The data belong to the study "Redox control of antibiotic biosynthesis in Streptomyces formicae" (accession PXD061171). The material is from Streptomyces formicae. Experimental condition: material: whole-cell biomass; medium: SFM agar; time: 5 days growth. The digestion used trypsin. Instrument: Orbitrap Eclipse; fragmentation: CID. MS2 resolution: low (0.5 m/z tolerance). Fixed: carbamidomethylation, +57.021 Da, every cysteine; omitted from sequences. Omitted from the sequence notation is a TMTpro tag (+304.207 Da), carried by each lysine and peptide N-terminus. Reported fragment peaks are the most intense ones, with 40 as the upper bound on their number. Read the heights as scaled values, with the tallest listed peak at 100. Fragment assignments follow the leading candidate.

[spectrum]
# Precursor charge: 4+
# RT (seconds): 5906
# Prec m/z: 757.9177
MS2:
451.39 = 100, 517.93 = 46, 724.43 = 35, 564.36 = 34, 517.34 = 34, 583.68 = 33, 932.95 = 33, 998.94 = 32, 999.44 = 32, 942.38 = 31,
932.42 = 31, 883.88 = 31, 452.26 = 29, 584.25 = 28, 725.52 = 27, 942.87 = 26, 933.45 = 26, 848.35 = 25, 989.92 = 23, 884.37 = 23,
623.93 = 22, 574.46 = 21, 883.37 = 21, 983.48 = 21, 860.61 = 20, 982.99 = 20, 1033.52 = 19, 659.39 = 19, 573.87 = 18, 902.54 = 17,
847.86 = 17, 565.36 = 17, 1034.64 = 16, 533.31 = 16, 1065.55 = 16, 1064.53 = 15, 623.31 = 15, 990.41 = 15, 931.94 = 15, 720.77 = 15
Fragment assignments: 451.39: y1 +K; 564.36: y2 +L; 724.43: y3 +C; 1033.52: y6 +PVL; 517.34: y6(2+); 573.87: y7(2+) +L; 932.42: y15(2+); 982.99: y16(2+) +T; 1064.53: y17(2+) +Y; 902.54: b7; 1065.55: b8 +Y; 720.77: b12(2+); 942.38: b17(2+); 998.94: b18(2+) +L; 847.86: b15-H2O(2+); 932.95: b17-H2O(2+); 452.26: y1 M+1; 565.36: y2 M+1; 1034.64: y6 M+1
Peptide: GGPLSDAYTGDTATTAVLPVLCLK, probable, 90%
Calculated mass: 3027.6448 Da
Error: -1.0 ppm
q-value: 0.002
From protein: Flagellar hook-length control protein FliK (KY5_7610, A0A291QM47)
Location: 56-79
Taxon: Streptomyces formicae
Neutral mass: 3027.642 Da
Specificity: one end was not made by the enzyme